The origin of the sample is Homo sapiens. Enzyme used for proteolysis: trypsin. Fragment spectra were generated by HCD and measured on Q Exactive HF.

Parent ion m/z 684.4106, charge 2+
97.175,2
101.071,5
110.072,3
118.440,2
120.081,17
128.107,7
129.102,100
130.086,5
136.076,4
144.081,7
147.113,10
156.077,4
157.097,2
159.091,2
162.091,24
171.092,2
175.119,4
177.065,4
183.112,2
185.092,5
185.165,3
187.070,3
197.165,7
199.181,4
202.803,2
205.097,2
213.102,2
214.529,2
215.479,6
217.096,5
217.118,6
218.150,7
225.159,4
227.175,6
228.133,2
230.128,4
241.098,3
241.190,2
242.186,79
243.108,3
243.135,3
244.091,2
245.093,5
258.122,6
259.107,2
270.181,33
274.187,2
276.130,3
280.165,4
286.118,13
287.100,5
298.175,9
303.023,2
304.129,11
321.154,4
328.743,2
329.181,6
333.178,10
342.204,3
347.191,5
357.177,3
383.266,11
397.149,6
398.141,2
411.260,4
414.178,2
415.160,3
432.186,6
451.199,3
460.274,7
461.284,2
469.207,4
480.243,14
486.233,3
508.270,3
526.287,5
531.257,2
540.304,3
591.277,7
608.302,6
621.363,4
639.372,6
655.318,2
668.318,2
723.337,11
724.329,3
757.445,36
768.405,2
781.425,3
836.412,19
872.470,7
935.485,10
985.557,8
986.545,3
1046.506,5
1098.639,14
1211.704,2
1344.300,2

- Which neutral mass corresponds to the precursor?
  Computed: 1366.807 Da. Method: (m/z − 1.00728) × 2.

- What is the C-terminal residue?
  That is lysine (K).

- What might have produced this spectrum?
  (+57.02)-VILLDPSIIEAK, fairly confident

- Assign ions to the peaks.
  129.102 (a1), 242.186 (a2), 757.445 (y7), 270.181 (b2), 1098.639 (y10), 383.266 (b3), 147.113 (y1), 298.175 (internal-PSI), 985.557 (y9), 460.274 (y4), 872.470 (y8), 218.150 (y2), 227.175 (internal-IL), 329.181 (y3-H2O), 130.086 (y1-NH3), 347.191 (y3), 185.092 (internal-PS), 411.260 (internal-PSII), 199.181 (internal-IL-CO), 280.165 (internal-PSI-H2O), 342.204 (internal-LLD), 243.135 (internal-IE), 540.304 (internal-PSIIE), 157.097 (b1)

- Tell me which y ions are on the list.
  y1, y2, y3, y4, y7, y8, y9 and y10.

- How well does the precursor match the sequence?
  The calculated value is m/z 684.4109, and the resulting error is -0.4 ppm.